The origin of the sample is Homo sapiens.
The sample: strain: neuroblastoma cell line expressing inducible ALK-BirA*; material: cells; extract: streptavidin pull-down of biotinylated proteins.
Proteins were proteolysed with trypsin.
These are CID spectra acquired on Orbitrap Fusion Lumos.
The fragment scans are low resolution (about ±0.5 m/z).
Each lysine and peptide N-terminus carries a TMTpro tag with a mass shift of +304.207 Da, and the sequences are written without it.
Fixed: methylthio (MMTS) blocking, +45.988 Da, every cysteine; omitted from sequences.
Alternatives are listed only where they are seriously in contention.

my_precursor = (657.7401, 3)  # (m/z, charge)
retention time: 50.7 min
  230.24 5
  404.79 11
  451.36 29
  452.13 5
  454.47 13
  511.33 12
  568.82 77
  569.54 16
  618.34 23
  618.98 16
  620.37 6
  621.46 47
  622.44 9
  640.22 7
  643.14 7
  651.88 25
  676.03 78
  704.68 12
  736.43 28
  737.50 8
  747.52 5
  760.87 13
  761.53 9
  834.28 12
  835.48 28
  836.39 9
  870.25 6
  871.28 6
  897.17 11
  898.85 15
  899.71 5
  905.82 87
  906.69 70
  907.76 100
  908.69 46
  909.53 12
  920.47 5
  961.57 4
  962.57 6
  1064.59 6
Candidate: KAVNDVN(+0.98)GLK - 0.99
Chemical formula: C69[13C]21H154N16[15N]6O25; Matched intensity: 64%; Cleavages seen: 8 of 9; Protein: Probable rRNA-processing protein EBP2 (EBNA1BP2, Q99848); Organism: Homo sapiens; Observed mass: 1970.198 Da
Ion assignments:
b2^2: 404.79
y1: 451.36
b3^2: 454.47
b4^2: 511.33
b5^2: 568.82
b6^2 or y9^2: 618.34
y3: 621.46
y3 13C: 622.44
precursor-H2O^3: 651.88
b7^2: 676.03
b8^2: 704.68
y4: 736.43
b9^2: 760.87
y5: 835.48
y5 13C: 836.39
b3: 907.76
b3 13C: 908.69
y7: 1064.59